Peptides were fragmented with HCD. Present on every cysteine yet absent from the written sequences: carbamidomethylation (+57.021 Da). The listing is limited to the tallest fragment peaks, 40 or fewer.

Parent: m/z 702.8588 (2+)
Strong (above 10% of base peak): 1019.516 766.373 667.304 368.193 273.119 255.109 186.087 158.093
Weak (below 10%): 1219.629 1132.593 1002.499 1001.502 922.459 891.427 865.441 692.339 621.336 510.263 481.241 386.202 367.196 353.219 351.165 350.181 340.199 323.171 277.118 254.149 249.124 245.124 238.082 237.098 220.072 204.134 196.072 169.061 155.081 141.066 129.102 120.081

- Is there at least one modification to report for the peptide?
  Modifications to report: none.

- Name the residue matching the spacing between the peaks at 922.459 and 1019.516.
  Gap 97.057: proline (P), residue mass 97.053.

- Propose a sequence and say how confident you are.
  NASLPGVVGENYGK
Reliability: confident

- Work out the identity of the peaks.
  204.134	y(2)
367.196	y(3)
481.241	y(4)
667.304	y(6)
766.373	y(7)
865.441	y(8)
922.459	y(9)
1019.516	y(10)
510.263	y(10)++
1132.593	y(11)
1219.629	y(12)
186.087	b(2)
273.119	b(3)
386.202	b(4)
129.102	y(1)-H2O
1001.502	y(10)-H2O
169.061	b(2)-NH3
255.109	b(3)-H2O
368.193	b(4)-H2O
621.336	b(7)-H2O
158.093	a(2)
245.124	a(3)
155.081	int(PG)
254.149	int(PGV)
353.219	int(PGVV)
1002.499	y(10)-H2O isotope

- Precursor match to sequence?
  The calculated m/z comes out at 702.8595, for an error of -1.0 ppm.

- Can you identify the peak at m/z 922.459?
  The peak at m/z 922.459 comes from y(9), that is, the last 9 residues (GVVGENYGK), charge 1+.

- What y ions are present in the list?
  y2, y3, y4, y6, y7, y8, y9, y10, y11 and y12.

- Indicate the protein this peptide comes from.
  Chondroitin sulfate N-acetylgalactosaminyltransferase 2 (CSGALNACT2, Q8N6G5), residues 41 to 54.